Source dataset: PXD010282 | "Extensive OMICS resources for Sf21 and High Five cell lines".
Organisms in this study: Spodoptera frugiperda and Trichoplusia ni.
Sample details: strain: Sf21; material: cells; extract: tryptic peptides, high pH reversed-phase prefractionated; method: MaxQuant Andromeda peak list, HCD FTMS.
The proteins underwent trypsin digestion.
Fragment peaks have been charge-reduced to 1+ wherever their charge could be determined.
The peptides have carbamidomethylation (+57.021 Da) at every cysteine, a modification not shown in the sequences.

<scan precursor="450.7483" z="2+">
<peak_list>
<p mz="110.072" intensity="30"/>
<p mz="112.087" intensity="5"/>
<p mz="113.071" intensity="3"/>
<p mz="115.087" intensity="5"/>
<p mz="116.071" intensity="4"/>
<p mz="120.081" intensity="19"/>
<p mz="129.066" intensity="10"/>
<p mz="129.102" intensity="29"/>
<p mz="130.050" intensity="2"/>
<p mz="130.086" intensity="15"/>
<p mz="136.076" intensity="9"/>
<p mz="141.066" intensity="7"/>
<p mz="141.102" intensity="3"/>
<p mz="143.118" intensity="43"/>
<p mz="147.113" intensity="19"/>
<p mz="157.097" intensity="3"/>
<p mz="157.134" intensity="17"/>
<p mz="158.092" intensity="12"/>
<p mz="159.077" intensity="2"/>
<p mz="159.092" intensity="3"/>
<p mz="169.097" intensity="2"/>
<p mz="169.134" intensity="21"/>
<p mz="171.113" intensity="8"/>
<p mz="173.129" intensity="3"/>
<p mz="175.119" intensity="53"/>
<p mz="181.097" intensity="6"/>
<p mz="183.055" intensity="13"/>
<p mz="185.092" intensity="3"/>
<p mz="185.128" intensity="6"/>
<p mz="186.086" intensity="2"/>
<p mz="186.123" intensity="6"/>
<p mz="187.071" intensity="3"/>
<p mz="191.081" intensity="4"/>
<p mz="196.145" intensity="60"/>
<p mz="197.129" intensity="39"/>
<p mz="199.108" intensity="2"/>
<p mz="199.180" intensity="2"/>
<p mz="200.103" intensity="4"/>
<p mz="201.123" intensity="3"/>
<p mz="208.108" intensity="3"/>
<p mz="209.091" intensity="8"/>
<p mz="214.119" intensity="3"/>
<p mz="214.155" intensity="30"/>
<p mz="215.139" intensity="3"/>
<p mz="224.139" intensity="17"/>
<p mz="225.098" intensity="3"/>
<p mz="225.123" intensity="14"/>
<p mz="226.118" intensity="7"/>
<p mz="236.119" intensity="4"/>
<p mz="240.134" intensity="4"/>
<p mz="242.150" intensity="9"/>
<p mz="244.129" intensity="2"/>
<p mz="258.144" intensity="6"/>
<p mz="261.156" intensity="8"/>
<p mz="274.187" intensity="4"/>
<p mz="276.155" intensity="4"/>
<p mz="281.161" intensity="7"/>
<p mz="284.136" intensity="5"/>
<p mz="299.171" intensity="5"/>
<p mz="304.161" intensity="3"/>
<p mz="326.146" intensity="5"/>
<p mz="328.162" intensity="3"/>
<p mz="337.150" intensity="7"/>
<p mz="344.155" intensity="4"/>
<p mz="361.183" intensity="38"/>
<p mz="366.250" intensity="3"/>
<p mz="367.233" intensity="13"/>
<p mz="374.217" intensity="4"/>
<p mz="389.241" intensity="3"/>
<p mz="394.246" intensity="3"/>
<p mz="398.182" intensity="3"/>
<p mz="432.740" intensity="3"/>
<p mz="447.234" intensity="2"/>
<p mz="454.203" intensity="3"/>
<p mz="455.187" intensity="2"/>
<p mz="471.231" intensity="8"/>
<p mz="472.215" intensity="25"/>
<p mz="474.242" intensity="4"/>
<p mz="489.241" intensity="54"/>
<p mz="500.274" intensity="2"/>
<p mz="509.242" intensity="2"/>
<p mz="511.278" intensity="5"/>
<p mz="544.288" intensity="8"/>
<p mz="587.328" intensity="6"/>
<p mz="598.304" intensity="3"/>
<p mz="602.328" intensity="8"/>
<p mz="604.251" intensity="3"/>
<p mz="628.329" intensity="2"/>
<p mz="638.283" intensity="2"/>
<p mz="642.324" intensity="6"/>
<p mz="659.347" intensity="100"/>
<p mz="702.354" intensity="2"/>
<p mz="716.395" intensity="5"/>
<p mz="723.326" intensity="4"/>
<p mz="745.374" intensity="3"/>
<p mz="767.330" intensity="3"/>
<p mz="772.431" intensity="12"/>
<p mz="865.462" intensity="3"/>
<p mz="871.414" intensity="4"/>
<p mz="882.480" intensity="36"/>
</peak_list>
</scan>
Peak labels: 175.119 (y1) | 304.161 (y2) | 361.183 (y3) | 489.241 (y4) | 602.328 (y5) | 659.347 (y6) | 772.431 (y7) | 242.150 (b2) | 299.171 (b3) | 158.092 (y1-NH3) | 344.155 (y3-NH3) | 471.231 (y4-H2O) | 472.215 (y4-NH3) | 236.119 (y4-H2O²⁺) | 642.324 (y6-NH3) | 224.139 (b2-H2O) | 225.123 (b2-NH3) | 281.161 (b3-H2O) | 394.246 (b4-H2O) | 214.155 (a2) | 112.087 (Imm-R-NH3)
Assignment: QLGIQGER
How sure: firm
Formula: C37H65N13O13
Precursor mass error: -0.5 ppm
Bond coverage: 7 of 7
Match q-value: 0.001
Precursor neutral mass: 899.482 Da
Residues whose order the peaks leave open: none